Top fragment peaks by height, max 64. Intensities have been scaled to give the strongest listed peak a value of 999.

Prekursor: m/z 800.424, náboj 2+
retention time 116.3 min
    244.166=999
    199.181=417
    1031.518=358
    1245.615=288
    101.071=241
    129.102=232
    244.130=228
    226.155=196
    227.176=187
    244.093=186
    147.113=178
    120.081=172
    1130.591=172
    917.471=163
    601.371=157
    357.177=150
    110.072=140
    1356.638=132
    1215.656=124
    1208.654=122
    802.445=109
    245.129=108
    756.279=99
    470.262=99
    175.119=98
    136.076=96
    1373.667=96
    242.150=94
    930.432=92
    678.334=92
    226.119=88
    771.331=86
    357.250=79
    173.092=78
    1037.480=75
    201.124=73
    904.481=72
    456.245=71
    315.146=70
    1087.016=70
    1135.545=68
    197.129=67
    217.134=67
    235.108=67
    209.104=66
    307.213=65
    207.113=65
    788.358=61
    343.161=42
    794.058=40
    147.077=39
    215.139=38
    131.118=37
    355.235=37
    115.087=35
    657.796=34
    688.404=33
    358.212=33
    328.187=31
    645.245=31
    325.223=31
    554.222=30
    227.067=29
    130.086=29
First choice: ILQDVNDNSPFIPK (99%)
Theoretical neutral mass: 1598.8304 Da | Cleavages seen: 11 of 13 | Protein: Desmocollin-2 (DSC2, Q02487) | Organism: Homo sapiens | Order not shown by the fragments: P10-F11
Identified fragments:
mz,ion
147.11,y1
244.17,y2
357.25,y3
601.37,y5
688.40,y6
802.45,y7
917.47,y8
1031.52,y9
1130.59,y10
1245.62,y11
1373.67,y12
227.18,b2
355.24,b3
470.26,b4
129.10,y1-H2O
130.09,y1-NH3
226.16,y2-H2O
1356.64,y12-NH3
678.33,y12-H2O 2+
199.18,a2
217.13,int(PF-CO)
242.15,int(LQ)
244.09,int(QD)
245.13,int(PF)
343.16,int(QDV)
357.18,int(LQD)
358.21,int(PFI)
456.25,int(LQDV)
101.07,immonium Q
120.08,immonium F

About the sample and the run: Sample: Homo sapiens. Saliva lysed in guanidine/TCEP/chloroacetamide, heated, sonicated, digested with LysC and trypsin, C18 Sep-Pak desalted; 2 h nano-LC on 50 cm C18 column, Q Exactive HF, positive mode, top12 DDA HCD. Sample details: material: stimulated saliva; extract: LysC and trypsin digest; method: nano-LC C18 reversed phase, Q Exactive HF, top12 DDA HCD. Frag. method: HCD.